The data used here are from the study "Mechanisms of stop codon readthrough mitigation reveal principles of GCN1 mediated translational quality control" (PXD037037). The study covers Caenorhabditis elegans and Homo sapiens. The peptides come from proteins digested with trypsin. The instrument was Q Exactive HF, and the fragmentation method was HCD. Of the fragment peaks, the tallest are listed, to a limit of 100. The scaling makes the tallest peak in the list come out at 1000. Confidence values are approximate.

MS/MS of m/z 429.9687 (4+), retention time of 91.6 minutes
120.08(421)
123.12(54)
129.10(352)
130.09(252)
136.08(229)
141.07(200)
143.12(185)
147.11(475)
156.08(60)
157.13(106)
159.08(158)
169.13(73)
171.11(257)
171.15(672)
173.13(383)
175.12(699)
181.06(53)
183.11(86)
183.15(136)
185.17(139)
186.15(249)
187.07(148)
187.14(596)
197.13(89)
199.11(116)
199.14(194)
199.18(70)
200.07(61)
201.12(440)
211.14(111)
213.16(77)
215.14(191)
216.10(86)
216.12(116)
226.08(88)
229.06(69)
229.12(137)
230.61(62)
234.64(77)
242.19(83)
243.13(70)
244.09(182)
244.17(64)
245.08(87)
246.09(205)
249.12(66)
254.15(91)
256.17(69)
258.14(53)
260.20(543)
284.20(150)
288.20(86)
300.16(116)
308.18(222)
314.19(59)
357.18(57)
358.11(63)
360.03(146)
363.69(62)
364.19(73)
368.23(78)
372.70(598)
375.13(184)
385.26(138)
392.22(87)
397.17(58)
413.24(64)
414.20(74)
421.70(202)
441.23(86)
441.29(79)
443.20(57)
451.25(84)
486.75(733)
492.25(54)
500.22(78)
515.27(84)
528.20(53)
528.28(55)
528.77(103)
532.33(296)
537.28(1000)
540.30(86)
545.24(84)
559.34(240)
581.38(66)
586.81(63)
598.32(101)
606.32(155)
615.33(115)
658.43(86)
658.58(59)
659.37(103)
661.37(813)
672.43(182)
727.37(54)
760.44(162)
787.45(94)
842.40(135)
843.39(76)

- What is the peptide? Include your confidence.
  #1 MNELGVTIDEFHRR - near certain, 99%

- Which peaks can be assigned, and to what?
  537.28 is y8++, 486.75 is y7++, 175.12 is y1, 372.70 is y5++, 120.08 is immonium F, 308.18 is y4++, 246.09 is b2, 421.70 is y6-NH3++, 375.13 is b3, 606.32 is y10-H2O++, 300.16 is internal ELG, 615.33 is y10++, 528.77 is y8-NH3++, 598.32 is y4-NH3, 441.23 is internal FHR, 451.25 is y3-NH3, 545.24 is b5, 234.64 is y3++, 414.20 is internal NELG, 364.19 is y5-NH3++, 229.06 is b2-NH3, 586.81 is y9++, 358.11 is b3-NH3, 363.69 is y5-H2O++, 314.19 is y2-NH3, 357.18 is internal NEL, 528.28 is y8-H2O++, 727.37 is y5-NH3, 258.14 is internal GVT

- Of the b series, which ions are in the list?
  b2, b3 and b5.

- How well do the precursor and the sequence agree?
  Theory gives m/z 429.9676; the error is then +2.5 ppm.